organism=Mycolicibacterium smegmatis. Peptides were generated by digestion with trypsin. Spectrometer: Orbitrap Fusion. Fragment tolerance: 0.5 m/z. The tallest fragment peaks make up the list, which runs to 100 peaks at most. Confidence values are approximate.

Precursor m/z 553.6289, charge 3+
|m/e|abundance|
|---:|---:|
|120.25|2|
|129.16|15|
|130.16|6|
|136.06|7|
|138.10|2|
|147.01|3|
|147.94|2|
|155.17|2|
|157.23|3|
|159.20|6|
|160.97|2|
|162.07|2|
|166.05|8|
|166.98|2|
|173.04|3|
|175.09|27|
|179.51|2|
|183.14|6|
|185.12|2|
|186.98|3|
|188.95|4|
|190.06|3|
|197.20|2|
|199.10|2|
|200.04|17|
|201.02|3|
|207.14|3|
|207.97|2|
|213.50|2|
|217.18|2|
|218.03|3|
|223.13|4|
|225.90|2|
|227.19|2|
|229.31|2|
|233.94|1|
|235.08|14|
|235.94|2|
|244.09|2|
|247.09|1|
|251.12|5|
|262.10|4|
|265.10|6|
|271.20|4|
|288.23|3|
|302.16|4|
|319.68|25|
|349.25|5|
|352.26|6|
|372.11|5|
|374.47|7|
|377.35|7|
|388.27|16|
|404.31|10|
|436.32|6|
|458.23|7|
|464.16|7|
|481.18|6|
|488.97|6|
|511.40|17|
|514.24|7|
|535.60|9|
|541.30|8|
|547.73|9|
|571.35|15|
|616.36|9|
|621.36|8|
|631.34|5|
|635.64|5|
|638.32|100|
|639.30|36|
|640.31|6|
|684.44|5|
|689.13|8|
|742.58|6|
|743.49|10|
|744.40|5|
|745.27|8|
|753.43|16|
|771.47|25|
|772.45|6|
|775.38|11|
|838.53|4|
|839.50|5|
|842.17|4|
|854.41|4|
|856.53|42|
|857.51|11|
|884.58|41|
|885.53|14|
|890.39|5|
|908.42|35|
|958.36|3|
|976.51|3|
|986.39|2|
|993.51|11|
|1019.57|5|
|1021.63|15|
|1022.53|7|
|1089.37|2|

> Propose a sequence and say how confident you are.
1. RDSVILSLHPHNDR, 98%

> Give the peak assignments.
y(5) at 638.32 | b(8) at 884.58 | y(5) M+1 at 639.30 | y(1) at 175.09 | y(5)++ at 319.68 | b(7) at 771.47 | b(9)++ at 511.40 | b(7)-H2O at 753.43 | y(6)++ at 388.27 | b(5) at 571.35 | a(1) at 129.16 | b(9) at 1021.63 | b(8) M+1 at 885.53 | y(6) at 775.38 | y(3) at 404.31 | precursor-H2O+++ at 547.73 | y(5)-NH3 at 621.36 | y(4) at 541.30 | b(4) at 458.23 | b(9) M+1 at 1022.53 | b(7) M+1 at 772.45 | b(6) at 684.44 | y(4)++ at 271.20

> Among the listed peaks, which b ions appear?
b4, b5, b6, b7, b8 and b9.